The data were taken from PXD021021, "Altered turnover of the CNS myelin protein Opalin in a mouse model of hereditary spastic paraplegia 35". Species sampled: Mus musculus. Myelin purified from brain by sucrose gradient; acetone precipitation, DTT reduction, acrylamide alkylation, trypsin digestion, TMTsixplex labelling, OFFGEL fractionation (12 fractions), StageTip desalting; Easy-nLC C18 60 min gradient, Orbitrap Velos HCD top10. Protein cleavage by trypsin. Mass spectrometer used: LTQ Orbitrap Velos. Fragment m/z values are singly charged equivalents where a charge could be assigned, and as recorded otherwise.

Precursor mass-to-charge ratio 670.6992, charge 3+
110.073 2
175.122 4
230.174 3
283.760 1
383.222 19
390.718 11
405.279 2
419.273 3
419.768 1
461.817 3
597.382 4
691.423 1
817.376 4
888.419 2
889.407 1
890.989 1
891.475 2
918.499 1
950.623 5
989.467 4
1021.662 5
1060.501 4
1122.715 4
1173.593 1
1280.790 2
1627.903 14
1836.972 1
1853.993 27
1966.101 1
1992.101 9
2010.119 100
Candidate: (tmt)-SK(tmt)YLATASTMDHAR
Probability: 90%
Could also be: n/a
Precursor error: -0.6 ppm
Explained intensity: 75%
Bonds covered: 9 of 13
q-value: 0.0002
Source protein: Myelin basic protein (Mbp, P04370)
Location: 144-157
Taxon: Mus musculus
Peak identities:
H immonium 110.07
y1 175.12
whole tag 230.17
y3 383.22
b3++ 419.27
b7++ 597.38
b9++ 691.42
y7 817.38
y8 888.42
b13++ 918.50
b4 950.62
y9 989.47
b5 1021.66
y10 1060.50
b6 1122.72
y11 1173.59
b8 1280.79
b11 1627.90
parent 2010.12